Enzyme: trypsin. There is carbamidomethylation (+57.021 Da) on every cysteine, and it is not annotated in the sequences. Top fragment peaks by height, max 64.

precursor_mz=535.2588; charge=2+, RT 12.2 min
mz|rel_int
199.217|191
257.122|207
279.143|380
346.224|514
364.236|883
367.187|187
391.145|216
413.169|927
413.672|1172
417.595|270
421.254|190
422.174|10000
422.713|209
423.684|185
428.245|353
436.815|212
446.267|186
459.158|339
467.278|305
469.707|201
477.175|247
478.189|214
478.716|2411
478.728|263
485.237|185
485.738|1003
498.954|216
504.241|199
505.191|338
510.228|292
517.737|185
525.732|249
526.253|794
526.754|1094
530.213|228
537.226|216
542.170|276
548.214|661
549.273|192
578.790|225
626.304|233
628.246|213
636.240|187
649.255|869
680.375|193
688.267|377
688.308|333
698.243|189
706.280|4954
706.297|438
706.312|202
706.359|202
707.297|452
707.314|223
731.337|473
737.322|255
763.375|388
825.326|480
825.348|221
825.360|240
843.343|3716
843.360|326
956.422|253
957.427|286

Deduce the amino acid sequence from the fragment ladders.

The precursor at m/z 535.2588 with charge 2+ has a neutral mass of 1068.503 Da.

y series | from C-terminus | start H2O + H+ (19.018):
y 477.175: +458.157 = an open gap
y 548.214: +71.039 = A
y 649.255: +101.041 = T
y 706.280: +57.025 = G
y 843.343: +137.063 = H
y 956.422: +113.079 = L/I
Spacing between the final y ion and MH+: 113.09 = L/I

b ladder from the N-terminus, baseline proton = 1.007:
b 364.236: +363.229 = an open gap
b 421.254: +57.018 = G
b 680.375: +259.121 = a mass that would fit K + M
Taking water and the last b ion from MH+ leaves 371.12 = an open gap

Given the precursor mass, the b ion at 680.375 and the y ion at 477.175 break bonds that are 87.03 apart: S

These steps get as far as LLHGTAS(371.12 Da), leaving the gaps open. Any L could be I.

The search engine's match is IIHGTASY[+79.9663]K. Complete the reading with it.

Y[+79.9663]K accounts for the 371.12 gap (calc. 371.125).
Peptide mass: 1068.501 Da (calculated).

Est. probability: 99%
Peak identities: 346.224 b3-H2O+, 364.236 b3+, 413.169 y7-H2O++, 421.254 b4+, 422.174 y7++, 459.158 y3-H2O+, 469.707 y8-H2O++, 477.175 y3+, 478.716 y8++, 526.253 prec-H2O++, 548.214 y4+, 649.255 y5+, 680.375 b7+, 688.267 y6-H2O+, 706.280 y6+, 825.326 y7-H2O+, 843.343 y7+, 956.422 y8+, 957.427 y8+ iso1